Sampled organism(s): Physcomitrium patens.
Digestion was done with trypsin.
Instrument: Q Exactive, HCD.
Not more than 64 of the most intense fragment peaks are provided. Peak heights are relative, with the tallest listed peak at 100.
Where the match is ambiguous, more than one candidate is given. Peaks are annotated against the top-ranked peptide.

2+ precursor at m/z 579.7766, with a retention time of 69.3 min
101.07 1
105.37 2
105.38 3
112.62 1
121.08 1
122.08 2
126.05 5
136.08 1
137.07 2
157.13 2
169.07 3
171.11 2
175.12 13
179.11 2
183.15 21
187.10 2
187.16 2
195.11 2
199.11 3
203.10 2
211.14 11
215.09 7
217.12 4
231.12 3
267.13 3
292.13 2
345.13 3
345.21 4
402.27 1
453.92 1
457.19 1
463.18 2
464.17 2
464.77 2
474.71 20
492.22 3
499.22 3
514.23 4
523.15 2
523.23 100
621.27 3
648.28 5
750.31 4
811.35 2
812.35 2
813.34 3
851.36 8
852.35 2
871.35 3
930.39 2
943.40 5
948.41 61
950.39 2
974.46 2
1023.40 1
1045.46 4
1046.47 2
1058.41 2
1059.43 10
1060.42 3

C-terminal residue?
Residue: arginine (R).

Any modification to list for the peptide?
No, none.

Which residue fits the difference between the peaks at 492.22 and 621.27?
The interval measures 129.05 and matches glutamate (E), residue mass 129.04.

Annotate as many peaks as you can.
171.11 internal-PT-CO, 175.12 y1, 183.15 a2, 195.11 internal-PP, 199.11 internal-PT, 211.14 b2, 457.19 internal-PTEE, 474.71 y8(2+), 492.22 y4, 514.23 y9-H2O(2+), 523.23 y9(2+), 621.27 y5, 750.31 y6, 930.39 y8-H2O, 948.41 y8, 1045.46 y9

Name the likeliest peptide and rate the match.
IPPTEEMADR
Certainty: secure, 99%

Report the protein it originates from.
5-methyltetrahydropteroyltriglutamate--homocysteine S-methyltransferase (LOC112274142, A9RT52), residues 704 to 713; it is shared, with other genes numbering 2.

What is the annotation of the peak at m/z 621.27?
Peak at m/z 621.27, assigned y5: the last 5 residues (EMADR), charge 1+.

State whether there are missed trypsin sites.
Zero missed sites.

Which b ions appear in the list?
b2.